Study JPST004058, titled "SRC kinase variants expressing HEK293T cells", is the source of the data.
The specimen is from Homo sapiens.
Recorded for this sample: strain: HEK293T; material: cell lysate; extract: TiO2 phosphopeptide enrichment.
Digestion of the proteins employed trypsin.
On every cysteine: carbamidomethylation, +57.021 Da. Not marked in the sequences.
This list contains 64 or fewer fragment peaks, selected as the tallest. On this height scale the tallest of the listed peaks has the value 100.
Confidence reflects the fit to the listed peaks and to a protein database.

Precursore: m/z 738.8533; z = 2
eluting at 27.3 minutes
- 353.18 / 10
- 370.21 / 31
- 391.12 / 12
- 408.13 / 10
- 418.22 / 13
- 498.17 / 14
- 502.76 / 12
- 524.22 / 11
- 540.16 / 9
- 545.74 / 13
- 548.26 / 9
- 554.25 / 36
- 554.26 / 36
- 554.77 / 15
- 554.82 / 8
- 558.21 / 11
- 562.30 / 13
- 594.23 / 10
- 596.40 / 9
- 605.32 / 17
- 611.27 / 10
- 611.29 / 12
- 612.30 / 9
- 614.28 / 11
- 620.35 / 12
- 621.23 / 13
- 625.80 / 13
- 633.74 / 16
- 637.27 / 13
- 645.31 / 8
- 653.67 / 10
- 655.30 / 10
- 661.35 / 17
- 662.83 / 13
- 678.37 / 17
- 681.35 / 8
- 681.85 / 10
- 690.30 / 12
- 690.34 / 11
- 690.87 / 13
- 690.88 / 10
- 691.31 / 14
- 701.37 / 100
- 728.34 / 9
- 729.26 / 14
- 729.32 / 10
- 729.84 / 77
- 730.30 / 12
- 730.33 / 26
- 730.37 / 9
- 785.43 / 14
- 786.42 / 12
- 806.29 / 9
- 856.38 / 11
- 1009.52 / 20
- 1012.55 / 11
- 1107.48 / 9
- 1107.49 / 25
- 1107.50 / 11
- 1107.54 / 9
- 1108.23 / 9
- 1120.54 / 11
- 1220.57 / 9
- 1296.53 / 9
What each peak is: 701.37 y6; 1107.49 y9 +PQT(+79.97); 554.25 y9 2+; 1220.57 y10 +L; 370.21 b3 +QQL; 1009.52 y9-H3PO4; 545.74 y9-NH3 2+; 353.18 b3-NH3; 678.37 b6-H3PO4; 729.84 p-H2O 2+; 730.33 p-NH3 2+
Assignment: QQLPQT(+79.97)PPSCLK - 0.90
Modifications: phosphorylation on T6
Elemental formula: C60H102N17O22PS
Bond coverage: 3 of 11
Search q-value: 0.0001
Precursor neutral mass: 1475.692 Da
Order not fixed by the main ion series: P4-T6, P7-K12